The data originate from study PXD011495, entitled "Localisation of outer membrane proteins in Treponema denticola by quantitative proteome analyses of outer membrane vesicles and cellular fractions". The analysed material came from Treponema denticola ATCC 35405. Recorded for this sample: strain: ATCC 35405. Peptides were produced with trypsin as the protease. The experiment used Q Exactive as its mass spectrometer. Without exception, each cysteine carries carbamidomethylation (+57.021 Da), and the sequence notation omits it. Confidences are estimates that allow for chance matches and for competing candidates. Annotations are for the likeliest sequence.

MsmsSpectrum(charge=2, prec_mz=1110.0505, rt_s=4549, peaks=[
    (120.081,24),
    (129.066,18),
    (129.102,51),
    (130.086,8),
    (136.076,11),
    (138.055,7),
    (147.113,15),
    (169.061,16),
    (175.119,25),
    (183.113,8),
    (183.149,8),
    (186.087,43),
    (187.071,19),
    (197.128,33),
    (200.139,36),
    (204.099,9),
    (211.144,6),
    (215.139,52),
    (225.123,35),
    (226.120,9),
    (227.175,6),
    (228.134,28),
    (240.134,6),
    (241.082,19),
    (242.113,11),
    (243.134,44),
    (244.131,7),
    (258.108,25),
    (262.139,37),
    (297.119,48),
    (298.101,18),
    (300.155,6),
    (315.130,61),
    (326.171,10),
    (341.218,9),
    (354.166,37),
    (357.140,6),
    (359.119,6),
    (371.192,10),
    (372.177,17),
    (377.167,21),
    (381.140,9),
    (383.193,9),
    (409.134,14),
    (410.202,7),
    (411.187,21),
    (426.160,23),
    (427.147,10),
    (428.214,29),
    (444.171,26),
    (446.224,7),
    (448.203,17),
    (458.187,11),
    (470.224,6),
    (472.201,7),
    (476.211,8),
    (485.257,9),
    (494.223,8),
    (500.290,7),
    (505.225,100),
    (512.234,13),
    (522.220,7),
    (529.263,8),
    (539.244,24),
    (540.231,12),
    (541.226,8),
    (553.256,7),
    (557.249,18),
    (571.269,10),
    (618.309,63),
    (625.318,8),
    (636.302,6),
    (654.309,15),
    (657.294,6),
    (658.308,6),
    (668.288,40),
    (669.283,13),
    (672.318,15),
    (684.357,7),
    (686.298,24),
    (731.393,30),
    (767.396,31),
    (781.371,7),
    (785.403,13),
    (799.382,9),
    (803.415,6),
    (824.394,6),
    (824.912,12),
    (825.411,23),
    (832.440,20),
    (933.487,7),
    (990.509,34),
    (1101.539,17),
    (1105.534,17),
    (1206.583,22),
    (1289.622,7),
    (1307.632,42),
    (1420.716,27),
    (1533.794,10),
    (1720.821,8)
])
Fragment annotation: 147.113: y(1); 262.139: y(2); 377.167: y(3); 448.203: y(4); 505.225: y(5); 618.309: y(6); 731.393: y(7); 832.440: y(8); 933.487: y(9); 990.509: y(10); 1105.534: y(11); 1206.583: y(12); 1307.632: y(13); 1420.716: y(14); 1533.794: y(15); 767.396: y(15)²⁺; 243.134: b(2); 372.177: b(3); 686.298: b(6); 799.382: b(7); 129.102: y(1)-H2O; 130.086: y(1)-NH3; 244.131: y(2)-H2O; 1289.622: y(13)-H2O; 225.123: b(2)-H2O; 354.166: b(3)-H2O; 411.187: b(4)-H2O; 539.244: b(5)-H2O; 540.231: b(5)-NH3; 668.288: b(6)-H2O; 781.371: b(7)-H2O; 215.139: a(2); 658.308: a(6); 1101.539: precursor-NH3²⁺; 129.066: int(GA); 169.061: int(EG-H2O); 186.087: int(GQ); 187.071: int(EG); 227.175: int(II); 258.108: int(QE); 297.119: int(EGQ-H2O); 300.155: int(LEG); 315.130: int(EGQ); 359.119: int(GADD); 371.192: int(QEI); 428.214: int(LEGQ); 444.171: int(EGQE)
Possible identities:
  ELEGQEIITTDGTTLLGADDK [99%]
Modified residues: none; Calculated monoisotopic mass: 2218.0853 Da; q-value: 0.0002; Species: Treponema denticola; Measured neutral mass: 2218.086 Da